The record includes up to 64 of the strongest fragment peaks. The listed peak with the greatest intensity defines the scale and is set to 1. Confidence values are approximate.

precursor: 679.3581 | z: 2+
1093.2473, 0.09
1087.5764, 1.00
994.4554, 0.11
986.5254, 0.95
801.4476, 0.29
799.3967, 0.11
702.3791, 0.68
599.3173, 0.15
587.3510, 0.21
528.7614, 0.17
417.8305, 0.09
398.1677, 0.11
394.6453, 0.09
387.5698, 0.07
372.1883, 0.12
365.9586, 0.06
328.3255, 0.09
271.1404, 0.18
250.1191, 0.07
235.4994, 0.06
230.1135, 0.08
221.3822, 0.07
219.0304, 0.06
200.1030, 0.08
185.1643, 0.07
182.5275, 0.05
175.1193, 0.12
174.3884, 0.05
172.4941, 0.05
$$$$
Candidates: {"AAQTGQVDGELIR": "99%"}
Modifications: none
Calculated monoisotopic mass: 1356.6997 Da
Bonds covered: 6 of 12
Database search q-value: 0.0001
Species: Mus musculus
Neutral mass: 1356.702 Da
Order not fixed by the main ion series: A1-Q3, G5-Q6, G9-I12
Peak labels: y1 at 175.1193; AQ internal at 200.1030; QT internal at 230.1135; b3 at 271.1404; b4 at 372.1883; y5 at 587.3510; y11-H2O^2+ at 599.3173; y6 at 702.3791; y7 at 801.4476; y9 at 986.5254; y10 at 1087.5764

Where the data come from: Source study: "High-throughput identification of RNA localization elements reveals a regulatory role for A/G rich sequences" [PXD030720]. Sampled organism(s): Mus musculus. Experimental condition: material: RNA pull-down eluate from differentiated neuronal cell lysate; extract: desthiobiotinylated RNA affinity purification. Enzyme: trypsin. The instrument was Q Exactive HF. These are deconvoluted peaks, so an ion of higher charge, the precursor included, can appear at its 1+ m/z.